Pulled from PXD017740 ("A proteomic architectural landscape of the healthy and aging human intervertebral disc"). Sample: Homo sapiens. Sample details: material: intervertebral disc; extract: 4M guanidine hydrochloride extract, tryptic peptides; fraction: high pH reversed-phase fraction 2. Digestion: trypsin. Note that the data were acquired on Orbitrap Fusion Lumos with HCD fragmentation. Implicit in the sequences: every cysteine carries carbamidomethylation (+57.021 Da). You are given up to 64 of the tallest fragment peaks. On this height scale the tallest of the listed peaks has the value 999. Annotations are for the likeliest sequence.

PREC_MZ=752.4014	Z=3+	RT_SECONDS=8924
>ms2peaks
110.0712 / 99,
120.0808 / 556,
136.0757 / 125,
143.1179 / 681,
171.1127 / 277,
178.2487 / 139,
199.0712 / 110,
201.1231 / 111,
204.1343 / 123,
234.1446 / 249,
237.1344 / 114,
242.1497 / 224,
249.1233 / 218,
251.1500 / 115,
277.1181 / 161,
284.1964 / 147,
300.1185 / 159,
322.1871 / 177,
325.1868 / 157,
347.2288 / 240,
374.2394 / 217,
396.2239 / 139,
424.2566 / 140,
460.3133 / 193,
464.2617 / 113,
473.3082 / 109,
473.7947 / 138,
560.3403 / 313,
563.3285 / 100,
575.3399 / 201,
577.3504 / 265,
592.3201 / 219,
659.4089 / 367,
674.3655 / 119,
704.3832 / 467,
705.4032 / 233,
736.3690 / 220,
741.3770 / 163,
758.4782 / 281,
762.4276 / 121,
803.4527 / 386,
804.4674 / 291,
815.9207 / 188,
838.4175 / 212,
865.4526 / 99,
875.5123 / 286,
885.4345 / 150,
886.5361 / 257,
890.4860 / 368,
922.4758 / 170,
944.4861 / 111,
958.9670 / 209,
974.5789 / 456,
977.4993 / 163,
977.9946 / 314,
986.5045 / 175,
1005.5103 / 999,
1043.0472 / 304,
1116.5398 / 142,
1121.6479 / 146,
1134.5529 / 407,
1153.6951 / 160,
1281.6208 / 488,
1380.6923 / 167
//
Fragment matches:
y9	1005.5103
a2	143.1179
immonium F	120.0808
y11	1281.6208
y6	704.3832
b9	974.5789
y10	1134.5529
y7	803.4527
y8	890.4860
y17-NH3²⁺	977.9946
y18²⁺	1043.0472
b8	875.5123
b2	171.1127
y2	234.1446
y3	347.2288
LQ internal	242.1497
FE-CO internal	249.1233
y5	575.3399
y4	460.3133
y14²⁺	815.9207
y17²⁺	986.5045
y16²⁺	922.4758
y12	1380.6923
y17-H2O²⁺	977.4993
FE internal	277.1181
b3	284.1964
b10	1121.6479
y10-H2O	1116.5398
b7	762.4276
HL internal	251.1500
VH internal	237.1344
NVHL internal	464.2617
LS internal	201.1231
y15²⁺	865.4526
immonium H	110.0712
Best match: GLLQNVHLVFEN[Deamidated]SVEDILSK, 99%
Bond coverage: 17 of 19; Protein match: Thrombospondin-2 (THBS2, P35442); Position in protein: 204-223; Species: Homo sapiens; Residues whose order the peaks leave open: G1-L2, S19-K20